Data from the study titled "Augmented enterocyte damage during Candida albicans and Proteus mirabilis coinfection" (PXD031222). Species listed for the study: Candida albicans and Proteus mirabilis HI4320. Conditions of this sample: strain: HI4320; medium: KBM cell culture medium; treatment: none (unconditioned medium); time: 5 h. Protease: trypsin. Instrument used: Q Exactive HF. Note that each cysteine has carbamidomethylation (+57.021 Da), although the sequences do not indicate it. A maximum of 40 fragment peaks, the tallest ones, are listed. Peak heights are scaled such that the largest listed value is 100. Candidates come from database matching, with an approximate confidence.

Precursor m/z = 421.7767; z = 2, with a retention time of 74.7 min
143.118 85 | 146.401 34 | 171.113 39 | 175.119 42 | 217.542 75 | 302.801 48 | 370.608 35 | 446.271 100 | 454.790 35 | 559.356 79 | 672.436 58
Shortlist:
1) GLLLTGLR - 0.99
Mods: none; Molecular formula: C38H71N11O10; Calculated mass: 841.5385 Da; Explained intensity: 64%; Backbone bonds with an ion: 4 of 7; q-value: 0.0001; Protein: High frequency lysogenization protein HflD homolog (hflD, B4EVG1); Position in protein: 169-176; Organism: Proteus mirabilis; Neutral mass: 841.539 Da
Identified fragments:
ion	m/z
a2	143.118
b2	171.113
y1	175.119
y4	446.271
y5	559.356
y6	672.436